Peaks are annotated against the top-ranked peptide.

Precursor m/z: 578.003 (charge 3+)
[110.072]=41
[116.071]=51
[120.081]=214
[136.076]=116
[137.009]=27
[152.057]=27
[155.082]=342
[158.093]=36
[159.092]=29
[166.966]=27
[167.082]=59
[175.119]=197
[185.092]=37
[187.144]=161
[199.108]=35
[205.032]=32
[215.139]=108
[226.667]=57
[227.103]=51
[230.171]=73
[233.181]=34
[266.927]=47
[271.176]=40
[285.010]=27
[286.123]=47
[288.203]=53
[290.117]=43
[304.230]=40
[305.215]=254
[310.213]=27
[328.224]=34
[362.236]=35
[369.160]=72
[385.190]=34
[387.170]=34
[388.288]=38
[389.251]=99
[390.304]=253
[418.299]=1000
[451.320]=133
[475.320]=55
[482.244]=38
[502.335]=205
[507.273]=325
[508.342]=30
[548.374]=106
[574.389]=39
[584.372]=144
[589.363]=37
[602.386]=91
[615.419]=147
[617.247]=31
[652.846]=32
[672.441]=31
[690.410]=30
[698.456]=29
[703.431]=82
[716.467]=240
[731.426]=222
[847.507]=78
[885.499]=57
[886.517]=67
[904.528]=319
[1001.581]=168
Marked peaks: y1 (175.119); y2 (288.203); y3 (389.251); y4 (502.335); y5 (615.419); y6 (716.467); y7 (847.507); y8 (904.528); y9 (1001.581); b1 (418.299); b3 (602.386); b4 (731.426); b6 (885.499); y1-NH3 (158.093); y2-NH3 (271.176); y6-H2O (698.456); y8-H2O (886.517); b3-H2O (584.372); a1 (390.304); a3 (574.389); a4 (703.431); internal PG (155.082); internal PS-H2O (167.082); internal PS (185.092); internal TL-CO (187.144); internal EP-CO (199.108); internal TL (215.139); internal EP (227.103); internal PGM (286.123); internal GMT (290.117); internal TLL-H2O (310.213); internal TLL (328.224); internal PGMT (387.170); intact tag (305.215)
Sequence: (+304.21)-LPSEPGMTLLTIR (0.99)
Formula: C71[13C]7H135N17[15N]2O22S
Bonds covered: 11 of 12
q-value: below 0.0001
Protein: Axin interactor, dorsalization-associated protein (AIDA, Q96BJ3)
Organism: Homo sapiens
Observed mass: 1730.987 Da

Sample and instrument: Organism(s): Homo sapiens. Conditions of this sample: strain: LNCaP; material: nuclear lysate. Digest: trypsin. The peptide ions were fragmented by HCD; the mass spectrometer was Orbitrap Exploris 480.